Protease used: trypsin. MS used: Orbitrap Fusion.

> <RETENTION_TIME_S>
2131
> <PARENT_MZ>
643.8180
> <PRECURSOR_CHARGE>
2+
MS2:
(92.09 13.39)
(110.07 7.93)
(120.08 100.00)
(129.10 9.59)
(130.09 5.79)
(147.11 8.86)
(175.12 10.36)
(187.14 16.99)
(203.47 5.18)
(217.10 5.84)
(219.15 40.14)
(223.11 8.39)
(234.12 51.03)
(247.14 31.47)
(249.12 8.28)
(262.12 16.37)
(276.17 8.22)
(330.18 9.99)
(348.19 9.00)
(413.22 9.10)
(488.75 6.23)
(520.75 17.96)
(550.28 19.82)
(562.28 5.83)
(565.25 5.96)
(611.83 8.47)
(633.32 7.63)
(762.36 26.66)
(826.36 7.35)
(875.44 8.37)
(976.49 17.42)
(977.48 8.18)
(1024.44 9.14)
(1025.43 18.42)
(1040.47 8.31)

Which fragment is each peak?
y1 +R at 175.12 | y2 +T at 276.17 | y3 +H at 413.22 | y4 +H at 550.28 | y6 +EM[Oxidation] at 826.36 | y8++ +TI at 520.75 | b2 +VF at 247.14 | b3 +T at 348.19 | y5-CH4SO at 633.32 | y6-CH4SO at 762.36 | y8-CH4SO at 976.49 | y8-CH4SO++ at 488.75 | b3-H2O at 330.18 | a2 at 219.15 | internal FT at 249.12 | Imm-H at 110.07 | Imm-F at 120.08

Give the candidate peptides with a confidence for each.
VFTIEM[Oxidation]HHTR - near certain

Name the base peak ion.
m/z 120.08 is Imm-F: the immonium ion of phenylalanine.

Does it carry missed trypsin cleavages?
It has none.